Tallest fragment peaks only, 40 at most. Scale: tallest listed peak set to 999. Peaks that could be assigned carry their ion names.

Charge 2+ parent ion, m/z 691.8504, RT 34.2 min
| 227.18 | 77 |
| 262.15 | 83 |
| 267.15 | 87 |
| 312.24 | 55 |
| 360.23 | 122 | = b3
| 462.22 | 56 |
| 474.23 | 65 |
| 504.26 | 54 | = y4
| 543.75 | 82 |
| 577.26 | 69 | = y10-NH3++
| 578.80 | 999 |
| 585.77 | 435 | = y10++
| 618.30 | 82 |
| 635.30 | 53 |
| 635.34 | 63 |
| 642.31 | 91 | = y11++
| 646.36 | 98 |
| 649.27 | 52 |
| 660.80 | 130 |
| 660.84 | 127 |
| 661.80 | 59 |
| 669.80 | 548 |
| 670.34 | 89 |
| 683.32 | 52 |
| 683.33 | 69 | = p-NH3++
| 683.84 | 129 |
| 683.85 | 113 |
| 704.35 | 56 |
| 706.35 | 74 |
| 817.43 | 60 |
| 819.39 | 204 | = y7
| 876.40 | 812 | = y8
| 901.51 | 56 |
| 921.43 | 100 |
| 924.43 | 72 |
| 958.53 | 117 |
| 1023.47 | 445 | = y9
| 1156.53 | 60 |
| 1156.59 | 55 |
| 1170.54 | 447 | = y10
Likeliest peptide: VIFFGNSNEIDK (0.99)
Formula: C63H95N15O20
Theoretical neutral mass: 1381.6878 Da
Mass error: -1.1 ppm
Explained intensity: 42%
Bond coverage: 6 of 11
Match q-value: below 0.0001
Precursor neutral mass: 1381.686 Da
Residues whose order the peaks leave open: N6-N8, E9-K12

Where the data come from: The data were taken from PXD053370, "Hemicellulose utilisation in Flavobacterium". Biological source: Flavobacterium sp. F52. Experimental condition: material: whole cells; medium: minimal A medium with glucose. The sample was digested using trypsin. Which instrument? Orbitrap Fusion.